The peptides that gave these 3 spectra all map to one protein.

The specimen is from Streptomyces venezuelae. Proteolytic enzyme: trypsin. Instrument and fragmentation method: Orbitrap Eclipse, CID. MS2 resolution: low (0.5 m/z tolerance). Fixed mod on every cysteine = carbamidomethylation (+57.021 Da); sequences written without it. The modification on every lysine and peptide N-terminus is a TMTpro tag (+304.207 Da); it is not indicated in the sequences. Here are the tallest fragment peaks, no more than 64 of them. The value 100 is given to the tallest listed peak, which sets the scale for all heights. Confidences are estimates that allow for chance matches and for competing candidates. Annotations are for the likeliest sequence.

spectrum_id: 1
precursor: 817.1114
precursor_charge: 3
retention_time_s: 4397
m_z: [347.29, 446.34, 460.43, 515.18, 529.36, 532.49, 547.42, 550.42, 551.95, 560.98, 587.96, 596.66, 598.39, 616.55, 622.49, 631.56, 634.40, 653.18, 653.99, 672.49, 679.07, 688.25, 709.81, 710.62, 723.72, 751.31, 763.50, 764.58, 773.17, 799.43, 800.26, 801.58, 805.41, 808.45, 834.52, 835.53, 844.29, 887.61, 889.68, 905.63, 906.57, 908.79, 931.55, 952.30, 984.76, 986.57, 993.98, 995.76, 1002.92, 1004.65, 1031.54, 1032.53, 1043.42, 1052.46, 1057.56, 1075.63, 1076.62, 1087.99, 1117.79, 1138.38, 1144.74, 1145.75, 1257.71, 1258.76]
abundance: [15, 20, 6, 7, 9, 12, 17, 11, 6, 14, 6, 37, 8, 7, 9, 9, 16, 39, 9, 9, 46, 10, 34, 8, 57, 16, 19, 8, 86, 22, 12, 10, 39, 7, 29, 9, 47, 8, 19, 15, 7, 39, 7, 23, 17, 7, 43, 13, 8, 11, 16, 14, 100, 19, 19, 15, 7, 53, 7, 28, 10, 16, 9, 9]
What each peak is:
- 347.29: y3
- 446.34: y4
- 529.36: y5-H2O or y11-H2O^2
- 532.49: b2
- 547.42: y5
- 587.96: b10^2
- 616.55: y6-H2O
- 622.49: b11-H2O^2
- 631.56: b11^2
- 634.40: y6
- 672.49: a4
- 679.07: b12-H2O^2
- 688.25: b12^2
- 723.72: b13^2
- 763.50: y7
- 764.58: y7 isotope
- 773.17: b14^2
- 808.45: b15^2
- 834.52: y8
- 835.53: y8 isotope
- 844.29: b16^2
- 887.61: y9-H2O
- 905.63: y9
- 906.57: y9 isotope
- 908.79: b17^2
- 952.30: b18^2
- 986.57: y10-H2O
- 1002.92: b19^2
- 1004.65: y10
- 1043.42: b20-H2O^2
- 1052.46: b20^2
- 1075.63: y11
- 1076.62: y11 isotope
- 1087.99: b21^2
- 1117.79: b9
- 1138.38: b22^2
- 1257.71: y13-H2O
- 1258.76: y13-NH3
Possible identities:
1) NIPAGSTTAGSIAVAAESTVATR (99%)

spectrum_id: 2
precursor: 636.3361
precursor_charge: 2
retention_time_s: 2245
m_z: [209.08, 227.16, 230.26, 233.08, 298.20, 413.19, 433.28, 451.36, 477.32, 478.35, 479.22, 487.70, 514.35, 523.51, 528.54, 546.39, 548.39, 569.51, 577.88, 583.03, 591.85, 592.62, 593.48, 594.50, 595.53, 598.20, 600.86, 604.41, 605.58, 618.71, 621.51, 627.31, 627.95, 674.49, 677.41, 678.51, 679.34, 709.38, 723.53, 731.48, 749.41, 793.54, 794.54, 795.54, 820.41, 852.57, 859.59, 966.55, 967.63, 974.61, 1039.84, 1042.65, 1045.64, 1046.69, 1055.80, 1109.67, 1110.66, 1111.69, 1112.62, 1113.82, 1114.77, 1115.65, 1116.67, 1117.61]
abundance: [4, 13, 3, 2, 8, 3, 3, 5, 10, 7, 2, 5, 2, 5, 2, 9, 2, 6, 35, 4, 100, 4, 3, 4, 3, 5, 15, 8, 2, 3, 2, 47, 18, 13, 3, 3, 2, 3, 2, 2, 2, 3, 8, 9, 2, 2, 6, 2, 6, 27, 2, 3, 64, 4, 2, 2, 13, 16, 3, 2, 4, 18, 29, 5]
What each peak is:
- 209.08: y2-H2O
- 227.16: y2
- 298.20: y3
- 413.19: y4
- 433.28: b2
- 546.39: b3
- 591.85: b9^2
- 627.31: precursor-H2O^2
- 674.49: b4
- 709.38: y7-NH3
- 731.48: b5
- 859.59: b6
- 974.61: b7
- 1045.64: b8
- 1046.69: b8 isotope
Possible identities:
1) GALQGQDAHA (99%)

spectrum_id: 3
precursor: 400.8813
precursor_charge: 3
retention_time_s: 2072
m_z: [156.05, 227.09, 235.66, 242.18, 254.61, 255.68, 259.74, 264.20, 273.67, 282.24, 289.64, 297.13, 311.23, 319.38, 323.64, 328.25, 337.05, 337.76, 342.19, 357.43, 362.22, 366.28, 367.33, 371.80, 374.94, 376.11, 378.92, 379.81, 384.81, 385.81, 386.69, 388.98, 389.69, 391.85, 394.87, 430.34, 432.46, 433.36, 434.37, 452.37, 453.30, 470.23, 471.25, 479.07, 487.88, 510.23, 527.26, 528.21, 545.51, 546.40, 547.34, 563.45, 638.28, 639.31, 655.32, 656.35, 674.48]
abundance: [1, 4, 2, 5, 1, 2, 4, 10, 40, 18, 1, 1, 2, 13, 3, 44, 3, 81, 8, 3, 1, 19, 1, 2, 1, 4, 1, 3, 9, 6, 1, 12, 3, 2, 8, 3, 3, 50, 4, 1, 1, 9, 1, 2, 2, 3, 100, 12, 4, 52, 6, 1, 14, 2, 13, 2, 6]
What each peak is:
- 264.20: y5^2
- 273.67: b3^2
- 319.38: y6-H2O^2
- 328.25: y6^2
- 337.76: b4^2
- 342.19: y3
- 366.28: b5^2
- 384.81: y7^2
- 430.34: b6^2
- 433.36: b2
- 434.37: b2 isotope
- 470.23: y4
- 471.25: y4 isotope
- 487.88: b7^2
- 510.23: y5-NH3
- 527.26: y5
- 528.21: y5 isotope
- 546.40: b3
- 547.34: b3 isotope
- 638.28: y6-NH3
- 639.31: y6-NH3 isotope
- 655.32: y6
- 656.35: y6 isotope
- 674.48: b4
Possible identities:
1) GALQGQDAH (99%)

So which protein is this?
Fe-S cluster assembly protein SufD (sufD, A0A5P2AXJ1).

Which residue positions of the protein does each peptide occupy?
NIPAGSTTAGSIAVAAESTVATR (6-28), GALQGQDAH (272-280), GALQGQDAHA (272-281).

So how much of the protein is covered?
8% of the protein: 33 of 393 residues.